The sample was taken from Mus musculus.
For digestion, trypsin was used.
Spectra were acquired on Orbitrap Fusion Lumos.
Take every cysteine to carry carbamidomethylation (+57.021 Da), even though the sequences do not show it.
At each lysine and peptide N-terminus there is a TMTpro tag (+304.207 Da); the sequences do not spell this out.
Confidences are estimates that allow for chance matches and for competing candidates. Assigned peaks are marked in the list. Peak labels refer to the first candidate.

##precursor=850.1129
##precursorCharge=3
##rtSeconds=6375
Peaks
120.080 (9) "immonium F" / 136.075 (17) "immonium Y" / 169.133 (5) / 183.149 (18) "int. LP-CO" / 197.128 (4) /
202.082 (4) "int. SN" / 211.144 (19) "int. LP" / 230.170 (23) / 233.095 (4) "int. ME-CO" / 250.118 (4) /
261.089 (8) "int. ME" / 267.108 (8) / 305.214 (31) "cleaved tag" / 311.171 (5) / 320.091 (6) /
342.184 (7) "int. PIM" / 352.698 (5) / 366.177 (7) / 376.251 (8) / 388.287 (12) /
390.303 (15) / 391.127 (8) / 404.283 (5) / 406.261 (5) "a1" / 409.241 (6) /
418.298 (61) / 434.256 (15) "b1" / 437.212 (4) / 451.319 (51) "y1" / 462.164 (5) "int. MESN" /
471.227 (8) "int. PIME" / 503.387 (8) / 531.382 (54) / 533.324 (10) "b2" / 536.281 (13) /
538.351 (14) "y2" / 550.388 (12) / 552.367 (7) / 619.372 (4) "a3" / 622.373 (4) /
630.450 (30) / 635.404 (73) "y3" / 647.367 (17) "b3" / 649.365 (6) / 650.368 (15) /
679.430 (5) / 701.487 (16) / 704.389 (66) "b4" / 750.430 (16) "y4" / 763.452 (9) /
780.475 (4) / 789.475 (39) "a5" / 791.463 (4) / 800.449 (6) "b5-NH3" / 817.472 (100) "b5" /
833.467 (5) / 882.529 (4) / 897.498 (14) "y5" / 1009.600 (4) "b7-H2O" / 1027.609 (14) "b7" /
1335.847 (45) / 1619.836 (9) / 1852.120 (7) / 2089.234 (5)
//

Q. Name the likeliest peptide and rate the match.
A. EVNGLPIMESNYFDPSK
Assignment confidence: 0.99
Alternative assignments: nothing close

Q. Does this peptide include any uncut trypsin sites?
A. Missed cleavages: none.

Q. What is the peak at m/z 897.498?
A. Peak at m/z 897.498, assigned y5: the last 5 residues (FDPSK), charge 1+.